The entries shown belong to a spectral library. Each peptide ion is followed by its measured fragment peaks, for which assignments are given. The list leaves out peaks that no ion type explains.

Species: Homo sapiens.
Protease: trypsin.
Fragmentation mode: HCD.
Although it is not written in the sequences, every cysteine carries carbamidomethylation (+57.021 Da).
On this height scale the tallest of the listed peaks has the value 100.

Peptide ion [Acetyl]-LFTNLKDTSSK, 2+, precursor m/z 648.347
120.081	11	imm F
128.107	37	a1
129.102	19	y1-H2O
130.086	5	y1-NH3
147.113	11	y1
157.061	7	internal SS-H2O
175.071	3	internal SS
234.144	8	y2
275.176	38	a2
285.160	31	b2-H2O
303.171	15	b2
321.177	5	y3
386.209	5	b3-H2O
404.217	6	b3
422.225	19	y4
446.738	4	y8^2+
497.266	12	y9^2+
500.253	6	b4-H2O
518.261	5	b4
537.254	14	y5
570.800	14	y10^2+
639.341	100	p-H2O^2+
665.348	14	y6
778.431	9	y7
874.473	5	b7
875.455	5	y8-NH3
892.473	18	y8
975.509	5	b8
976.497	12	y9-NH3
993.523	81	y9
1140.590	10	y10
Confidence: confident

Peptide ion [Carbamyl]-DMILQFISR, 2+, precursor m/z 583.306
199.180	5	internal IL-CO
227.174	3	internal IL
242.149	5	internal LQ
245.127	5	y2-NH3
262.086	8	a2
262.150	16	y2
272.069	6	b2-H2O
290.080	55	b2
375.168	7	a3
375.235	8	y3
403.163	31	b3
516.250	5	b4
522.302	26	y4
632.351	4	y5-H2O
633.336	7	y5-NH3
650.361	50	y5
746.423	4	y6-NH3
763.444	100	y6
876.527	20	y7
1007.577	4	y8
1008.580	4	y8 iso1
Confidence: confident

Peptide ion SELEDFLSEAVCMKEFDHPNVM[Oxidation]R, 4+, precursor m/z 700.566
102.055	9	imm E
120.081	39	imm F
175.119	12	y1
189.087	62	a2
201.123	14	internal LS
215.139	29	internal EL-CO
217.082	100	b2
243.134	13	internal EL
316.660	9	y5^2+
330.166	9	b3
583.939	8	y14^3+
626.941	9	y15^3+
632.316	34	y5
655.957	24	y16^3+
693.660	27	y17^3+
769.383	8	y6
781.019	26	y19^3+
790.355	13	y12^2+
839.881	13	y13^2+
875.400	24	y14^2+
939.903	10	y15^2+
951.436	13	y16-CH4SO^2+
983.438	76	y16^2+
1039.977	25	y17^2+
Confidence: confident